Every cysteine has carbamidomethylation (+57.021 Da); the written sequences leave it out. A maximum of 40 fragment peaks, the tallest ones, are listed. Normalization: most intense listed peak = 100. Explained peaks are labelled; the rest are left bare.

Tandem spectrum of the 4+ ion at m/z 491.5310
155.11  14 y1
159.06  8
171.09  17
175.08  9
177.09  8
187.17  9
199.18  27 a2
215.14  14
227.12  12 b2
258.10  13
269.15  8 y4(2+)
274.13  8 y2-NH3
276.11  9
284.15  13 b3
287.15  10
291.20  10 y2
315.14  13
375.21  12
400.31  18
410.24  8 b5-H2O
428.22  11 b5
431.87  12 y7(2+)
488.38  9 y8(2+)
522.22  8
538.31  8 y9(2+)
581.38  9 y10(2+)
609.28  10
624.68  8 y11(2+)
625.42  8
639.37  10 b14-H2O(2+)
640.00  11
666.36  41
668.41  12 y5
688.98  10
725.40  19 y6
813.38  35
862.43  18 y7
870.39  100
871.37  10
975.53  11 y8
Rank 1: ILGSGISSSSVLHGMVFK[Label:13C(6)15N(2)]K[Label:13C(6)15N(2)] - high
Modified residues: a heavy SILAC label on K18 and a heavy SILAC label on K19 | Chemical formula: C75[13C]12H147N19[15N]4O25S | Theoretical neutral mass: 1962.0943 Da | Precursor error: +0.3 ppm | Taxon: Homo sapiens | Observed mass: 1962.095 Da | Order taken from the database: S4-G5, I6-S8, V16-F17

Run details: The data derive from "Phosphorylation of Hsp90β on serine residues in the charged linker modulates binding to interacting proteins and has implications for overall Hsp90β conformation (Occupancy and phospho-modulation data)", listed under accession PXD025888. Species sampled: Homo sapiens. Mass spectrometer: Orbitrap Fusion. Fragments were measured at unit resolution, so match them within 0.5 m/z.